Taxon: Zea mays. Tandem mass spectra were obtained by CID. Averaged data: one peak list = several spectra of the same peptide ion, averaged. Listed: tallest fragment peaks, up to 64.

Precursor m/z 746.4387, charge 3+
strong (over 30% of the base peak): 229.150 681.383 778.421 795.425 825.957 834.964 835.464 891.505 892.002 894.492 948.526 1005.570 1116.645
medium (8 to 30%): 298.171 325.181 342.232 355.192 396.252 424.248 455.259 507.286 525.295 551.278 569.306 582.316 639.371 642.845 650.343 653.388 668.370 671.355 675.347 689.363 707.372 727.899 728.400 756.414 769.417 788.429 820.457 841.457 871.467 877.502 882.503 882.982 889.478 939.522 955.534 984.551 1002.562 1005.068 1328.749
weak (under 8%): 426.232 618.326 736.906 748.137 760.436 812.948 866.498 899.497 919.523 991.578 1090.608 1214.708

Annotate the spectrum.
229.150 [y_2+ +PL]; 342.232 [y_3+ +L]; 1005.570 [y_21++]; 325.181 [b_4+]; 424.248 [b_5+ +V]; 525.295 [b_6+ +T]; 582.316 [b_7+ +G]; 681.383 [b_8+ +V]; 795.425 [b_9+ +N]; 894.492 [b_10+ +V]; 1090.608 [b_12+ +PV]; 756.414 [b_17++]; 841.457 [b_19++ +GI]; 948.526 [b_21++ +TI]; 1005.068 [b_22++ +L]; 507.286 [b_6-H2O+]; 882.982 [b_20-H2O++]; 939.522 [b_21-H2O++]; 396.252 [a_5+]; 653.388 [a_8+]; 866.498 [a_10+]; 298.171 [internal PVT]; 355.192 [internal PVTG]

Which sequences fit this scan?
AGVPVTGVNVPVVGGHAGITILPL [99%]

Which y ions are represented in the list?
y2, y3 and y21.

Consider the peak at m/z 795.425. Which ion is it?
m/z 795.425 represents b_9+, namely the first 9 residues (AGVPVTGVN), charge 1+.